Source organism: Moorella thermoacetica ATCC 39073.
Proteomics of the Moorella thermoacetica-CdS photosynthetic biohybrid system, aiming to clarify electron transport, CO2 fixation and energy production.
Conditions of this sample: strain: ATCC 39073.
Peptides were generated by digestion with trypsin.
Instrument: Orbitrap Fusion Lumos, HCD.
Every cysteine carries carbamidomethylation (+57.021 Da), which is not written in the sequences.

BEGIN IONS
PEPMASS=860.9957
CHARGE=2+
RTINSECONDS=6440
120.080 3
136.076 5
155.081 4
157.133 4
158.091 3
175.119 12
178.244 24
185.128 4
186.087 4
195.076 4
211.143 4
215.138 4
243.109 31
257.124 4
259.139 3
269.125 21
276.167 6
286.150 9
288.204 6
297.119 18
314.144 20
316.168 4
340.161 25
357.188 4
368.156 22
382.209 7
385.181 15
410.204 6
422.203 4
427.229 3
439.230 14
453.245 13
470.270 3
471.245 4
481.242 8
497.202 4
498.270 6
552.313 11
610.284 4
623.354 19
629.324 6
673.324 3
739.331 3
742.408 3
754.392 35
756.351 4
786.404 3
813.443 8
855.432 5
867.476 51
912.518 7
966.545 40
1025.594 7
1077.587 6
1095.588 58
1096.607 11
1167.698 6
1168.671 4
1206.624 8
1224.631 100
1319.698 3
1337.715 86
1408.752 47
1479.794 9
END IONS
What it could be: {"EIPTLAALVALPEDLR": "90%"}
Modifications: none
Calculated monoisotopic mass: 1719.9771 Da
Error: -0.1 ppm
Share of listed intensity explained: 6%
Cleavages seen: 7 of 15
Precursor neutral mass: 1719.977 Da
Annotation:
158.091	y(1)-NH3
175.119	y(1)
215.138	a(2)
288.204	y(2)
629.324	y(5)
742.408	y(6)
813.443	y(7)
912.518	y(8)
1025.594	y(9)
Probably co-isolated: AGNAALEEVIMALYTR/2 at m/z 861.45, with b(3) 243.109, y(2) 276.167, b(4) 314.144, b(5) 385.181, y(3) 439.230, y(4) 552.313, y(5) 623.354, y(6) 754.392, b(8) 756.351, y(7) 867.476, y(8) 966.545, y(9) 1095.588, y(10) 1224.631, y(11) 1337.715, y(12) 1408.752, y(13) 1479.794